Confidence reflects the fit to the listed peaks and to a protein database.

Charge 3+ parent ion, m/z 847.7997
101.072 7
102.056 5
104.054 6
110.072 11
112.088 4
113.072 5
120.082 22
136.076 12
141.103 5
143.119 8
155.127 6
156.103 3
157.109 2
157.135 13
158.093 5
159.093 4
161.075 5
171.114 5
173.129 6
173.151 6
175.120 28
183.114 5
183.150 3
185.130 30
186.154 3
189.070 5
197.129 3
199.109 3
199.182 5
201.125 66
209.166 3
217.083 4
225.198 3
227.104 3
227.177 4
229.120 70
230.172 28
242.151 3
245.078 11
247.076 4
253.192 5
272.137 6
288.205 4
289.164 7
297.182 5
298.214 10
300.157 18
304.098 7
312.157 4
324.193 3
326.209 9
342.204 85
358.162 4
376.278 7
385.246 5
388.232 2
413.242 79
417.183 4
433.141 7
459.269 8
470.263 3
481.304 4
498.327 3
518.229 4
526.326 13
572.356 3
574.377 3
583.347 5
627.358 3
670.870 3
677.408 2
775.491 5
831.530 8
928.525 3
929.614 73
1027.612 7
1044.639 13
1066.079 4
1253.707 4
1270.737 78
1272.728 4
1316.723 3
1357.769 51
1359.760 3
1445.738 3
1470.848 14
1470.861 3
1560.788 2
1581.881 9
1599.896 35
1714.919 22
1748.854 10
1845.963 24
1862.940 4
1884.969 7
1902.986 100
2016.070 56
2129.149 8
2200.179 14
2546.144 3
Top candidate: DIIAILGMDELSPEDK(tmt)LAVNR
ID confidence: 99%
Precursor error: +2.0 ppm
Intensity explained: 82%
Protein match: ATP synthase subunit beta (atpD, Q0K5M7)
Residues: 379-399
Observed mass: 2540.377 Da
Order taken from the database: D1-I2, P13-E14
Ions assigned: 1902.986 (y15), 342.204 (b3), 413.242 (b4), 1270.737 (y9), 929.614 (y6), 229.120 (b2), 201.125 (a2), 2016.070 (y16), 1357.769 (y10), 1599.896 (y12), 185.130 (internal IA), 230.172 (whole tag), 175.120 (y1), 1845.963 (y14), 1714.919 (y13), 2200.179 (y18), 1470.848 (y11), 526.326 (b5), 1044.639 (y7), 157.135 (internal IA-CO), 245.078 (internal DE), 298.214 (internal IIA), 1581.881 (y12-H2O), 459.269 (y4), 2129.149 (y17), 143.119 (internal LG-CO), 304.098 (internal GMD), 289.164 (y2), 1027.612 (y7-NH3), 433.141 (internal GMDE), 1884.969 (y15-H2O), 104.054 (immonium M), 272.137 (y2-NH3), 199.182 (internal II-CO), 102.056 (immonium E), 171.114 (internal LG), 385.246 (a4), 189.070 (internal GM), 158.093 (y1-NH3), 161.075 (internal GM-CO), 112.088 (immonium R-NH3), 247.076 (internal MD), 217.083 (internal DE-CO), 417.183 (internal LGMD), 358.162 (internal DEL), 227.177 (internal II), 1253.707 (y9-NH3), 572.356 (y5), 324.193 (b3-H2O), 227.104 (internal PE), 498.327 (a5), 199.109 (internal PE-CO), 627.358 (y9-NH3^2), 670.870 (y10-NH3^2), 388.232 (y3), 157.109 (y1-H2O)

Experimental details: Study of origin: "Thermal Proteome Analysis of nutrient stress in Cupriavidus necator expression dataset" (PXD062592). The sample was obtained from Cupriavidus necator H16. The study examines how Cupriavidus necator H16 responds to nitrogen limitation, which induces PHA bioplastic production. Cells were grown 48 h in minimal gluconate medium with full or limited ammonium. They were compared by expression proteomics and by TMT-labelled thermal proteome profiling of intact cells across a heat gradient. Protein digestion was performed with trypsin. MS/MS acquired on Q Exactive. The software merged each recognised isotope cluster into one peak at charge 1.